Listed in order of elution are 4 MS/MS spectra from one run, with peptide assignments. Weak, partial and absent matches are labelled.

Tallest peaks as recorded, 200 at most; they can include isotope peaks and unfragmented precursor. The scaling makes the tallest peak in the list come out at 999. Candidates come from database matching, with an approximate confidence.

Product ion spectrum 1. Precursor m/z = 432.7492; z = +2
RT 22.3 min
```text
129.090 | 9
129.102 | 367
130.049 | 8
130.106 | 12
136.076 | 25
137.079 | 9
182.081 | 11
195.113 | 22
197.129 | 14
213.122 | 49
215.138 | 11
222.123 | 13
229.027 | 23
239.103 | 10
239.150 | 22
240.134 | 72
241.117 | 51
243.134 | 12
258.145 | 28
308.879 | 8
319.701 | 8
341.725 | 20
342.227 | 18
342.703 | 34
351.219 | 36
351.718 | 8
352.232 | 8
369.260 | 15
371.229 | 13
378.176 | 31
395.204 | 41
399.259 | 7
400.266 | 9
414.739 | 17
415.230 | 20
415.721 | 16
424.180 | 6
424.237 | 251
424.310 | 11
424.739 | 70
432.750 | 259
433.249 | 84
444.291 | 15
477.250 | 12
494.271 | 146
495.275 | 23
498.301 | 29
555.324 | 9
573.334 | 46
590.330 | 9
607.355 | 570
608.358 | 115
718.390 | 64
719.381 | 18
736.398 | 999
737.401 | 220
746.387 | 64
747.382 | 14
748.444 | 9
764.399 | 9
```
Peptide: KEIVRGY, 0.99
Error: -3.1 ppm
Explained intensity: 77%
Order not shown by the fragments: none
Peak identities: y(6) (736.398); y(5) (607.355); parent++ (432.750); parent-NH3++ (424.237); y(6) isotope (737.401); y(4) (494.271); y(5) isotope (608.358); parent++ isotope (433.249); b(2)-H2O (240.134); parent-NH3++ isotope (424.739); y(6)-H2O (718.390); b(2)-NH3 (241.117); y(3) (395.204); y(3)-NH3 (378.176); EIVR internal (498.301); b(2) (258.145); imm. Y (136.076); y(4) isotope (495.275); IVR internal (369.260); b(3) (371.229); EI internal (243.134); y(4)-NH3 (477.250); y(1) (182.081); EI-CO internal (215.138); y(2) (239.103); y(5)-NH3 (590.330)

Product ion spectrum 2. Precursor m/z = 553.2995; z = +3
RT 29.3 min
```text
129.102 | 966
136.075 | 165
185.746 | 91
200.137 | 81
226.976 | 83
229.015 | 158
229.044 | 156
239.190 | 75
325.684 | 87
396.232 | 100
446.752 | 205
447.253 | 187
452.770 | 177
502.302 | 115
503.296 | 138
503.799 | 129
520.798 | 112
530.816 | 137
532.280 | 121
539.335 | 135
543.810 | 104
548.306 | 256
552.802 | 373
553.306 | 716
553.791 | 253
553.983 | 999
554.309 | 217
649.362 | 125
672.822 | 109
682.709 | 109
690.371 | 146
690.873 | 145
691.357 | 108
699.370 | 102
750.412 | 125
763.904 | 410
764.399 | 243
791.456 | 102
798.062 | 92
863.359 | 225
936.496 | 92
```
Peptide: no reliable match

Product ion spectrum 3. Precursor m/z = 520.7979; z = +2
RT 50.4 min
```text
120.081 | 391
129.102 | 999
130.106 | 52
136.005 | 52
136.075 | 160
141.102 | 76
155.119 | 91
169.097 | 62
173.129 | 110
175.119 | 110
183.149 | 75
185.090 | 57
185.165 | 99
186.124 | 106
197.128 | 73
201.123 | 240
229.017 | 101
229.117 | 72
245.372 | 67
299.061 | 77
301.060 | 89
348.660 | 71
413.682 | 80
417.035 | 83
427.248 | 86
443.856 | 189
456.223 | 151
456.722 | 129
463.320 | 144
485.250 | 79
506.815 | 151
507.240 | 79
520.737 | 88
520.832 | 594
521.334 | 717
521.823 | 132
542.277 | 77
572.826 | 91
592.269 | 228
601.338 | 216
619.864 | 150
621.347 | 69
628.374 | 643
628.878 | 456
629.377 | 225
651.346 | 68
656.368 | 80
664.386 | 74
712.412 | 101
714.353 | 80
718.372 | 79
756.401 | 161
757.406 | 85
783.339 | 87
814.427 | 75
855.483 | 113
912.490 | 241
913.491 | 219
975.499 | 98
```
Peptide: KGVTLGFRY, 0.95
Error: -0.2 ppm
Explained intensity: 18%
Order not shown by the fragments: T4-L5, F7-Y9
Peak identities: imm. F (120.081); y(8) (912.490); y(8) isotope (913.491); y(6) (756.401); imm. Y (136.075); y(7) (855.483); b(2) (186.124); y(6) isotope (757.406); y(3) (485.250); y(4) (542.277); b(2)-NH3 (169.097)

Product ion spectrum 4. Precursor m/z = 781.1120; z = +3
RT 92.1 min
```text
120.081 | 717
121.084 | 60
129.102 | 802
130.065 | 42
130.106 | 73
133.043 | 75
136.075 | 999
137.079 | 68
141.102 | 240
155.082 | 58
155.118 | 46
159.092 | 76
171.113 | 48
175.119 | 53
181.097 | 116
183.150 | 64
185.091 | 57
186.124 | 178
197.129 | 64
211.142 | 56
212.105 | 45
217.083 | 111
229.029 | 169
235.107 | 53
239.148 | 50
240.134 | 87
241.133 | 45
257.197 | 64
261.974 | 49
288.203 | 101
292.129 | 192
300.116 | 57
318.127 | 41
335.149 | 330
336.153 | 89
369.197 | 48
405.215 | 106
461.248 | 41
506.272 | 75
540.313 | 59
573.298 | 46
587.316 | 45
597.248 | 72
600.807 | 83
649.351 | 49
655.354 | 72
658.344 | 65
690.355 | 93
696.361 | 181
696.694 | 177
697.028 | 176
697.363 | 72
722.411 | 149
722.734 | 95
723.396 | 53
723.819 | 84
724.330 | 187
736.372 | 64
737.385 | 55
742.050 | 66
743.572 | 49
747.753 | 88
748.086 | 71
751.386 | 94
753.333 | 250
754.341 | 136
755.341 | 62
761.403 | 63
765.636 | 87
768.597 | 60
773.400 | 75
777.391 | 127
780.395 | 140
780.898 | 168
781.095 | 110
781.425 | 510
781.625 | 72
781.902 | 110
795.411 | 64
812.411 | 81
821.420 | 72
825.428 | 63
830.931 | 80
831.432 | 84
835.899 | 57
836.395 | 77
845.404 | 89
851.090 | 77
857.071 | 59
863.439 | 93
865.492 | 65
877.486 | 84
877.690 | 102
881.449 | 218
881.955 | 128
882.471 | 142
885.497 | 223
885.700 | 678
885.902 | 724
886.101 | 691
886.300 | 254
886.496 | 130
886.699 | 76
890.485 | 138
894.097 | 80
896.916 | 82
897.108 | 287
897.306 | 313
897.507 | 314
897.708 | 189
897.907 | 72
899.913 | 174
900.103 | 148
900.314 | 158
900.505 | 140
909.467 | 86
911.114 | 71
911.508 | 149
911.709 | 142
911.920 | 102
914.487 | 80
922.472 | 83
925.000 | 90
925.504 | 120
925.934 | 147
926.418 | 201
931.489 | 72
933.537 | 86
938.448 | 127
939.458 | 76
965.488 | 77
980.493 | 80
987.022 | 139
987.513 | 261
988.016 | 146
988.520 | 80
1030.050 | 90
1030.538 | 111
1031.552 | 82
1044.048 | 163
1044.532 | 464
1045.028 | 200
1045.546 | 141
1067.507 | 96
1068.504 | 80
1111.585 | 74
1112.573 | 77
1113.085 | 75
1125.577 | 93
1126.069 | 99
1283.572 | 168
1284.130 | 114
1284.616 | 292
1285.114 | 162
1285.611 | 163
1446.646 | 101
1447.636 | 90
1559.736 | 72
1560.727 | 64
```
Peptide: unassigned

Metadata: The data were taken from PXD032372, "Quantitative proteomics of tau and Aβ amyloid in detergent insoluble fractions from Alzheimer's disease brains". Taxon: Homo sapiens. Experimental condition: material: frontal cortex; clinical group: Alzheimer's disease. Digestion enzyme: Lys-N. Fragment spectra were generated by HCD and measured on Orbitrap Eclipse.